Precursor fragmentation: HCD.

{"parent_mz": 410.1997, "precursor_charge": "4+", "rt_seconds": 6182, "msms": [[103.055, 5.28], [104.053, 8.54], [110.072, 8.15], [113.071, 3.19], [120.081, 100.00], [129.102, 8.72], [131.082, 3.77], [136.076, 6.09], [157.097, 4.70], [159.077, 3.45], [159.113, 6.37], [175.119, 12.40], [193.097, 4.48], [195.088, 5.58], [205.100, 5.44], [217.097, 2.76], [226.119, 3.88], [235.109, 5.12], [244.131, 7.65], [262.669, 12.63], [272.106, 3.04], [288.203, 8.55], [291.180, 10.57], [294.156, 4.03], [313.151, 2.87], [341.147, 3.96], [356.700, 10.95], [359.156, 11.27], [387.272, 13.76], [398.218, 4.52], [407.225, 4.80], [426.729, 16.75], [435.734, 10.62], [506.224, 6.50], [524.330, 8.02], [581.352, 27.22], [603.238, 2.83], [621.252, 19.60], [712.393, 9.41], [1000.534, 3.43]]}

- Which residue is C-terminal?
  Residue: arginine (R).

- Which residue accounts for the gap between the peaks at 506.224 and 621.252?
  A residue mass of 115.027, that of aspartate (D), matches the observed gap of 115.028.

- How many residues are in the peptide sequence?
  It has 14 residues.

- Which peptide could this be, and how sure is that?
  KDDFDFGTMGHVIR
Est. probability: 99%
Next best: none

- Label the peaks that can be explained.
  120.08	imm F
581.35	y(5)+
621.25	b(5)+
426.73	y(8)-H2O++
387.27	y(3)+
262.67	y(4)++
175.12	y(1)+
359.16	b(3)+
356.70	y(6)++
435.73	y(8)++
291.18	y(5)++
712.39	y(6)+
288.20	y(2)+
104.05	imm M
110.07	imm H
524.33	y(4)+
244.13	b(2)+
506.22	b(4)+
195.09	internal GH
407.23	y(7)++
398.22	y(7)-H2O++
294.16	internal GHV
341.15	b(3)-H2O+
226.12	b(2)-H2O+
131.08	internal GT-CO
159.08	internal GT
603.24	b(5)-H2O+

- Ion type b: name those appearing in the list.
  b2, b3, b4 and b5.

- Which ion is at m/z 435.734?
  The signal at m/z 435.734 is annotated y(8)++: the last 8 residues (GTMGHVIR), charge 2+.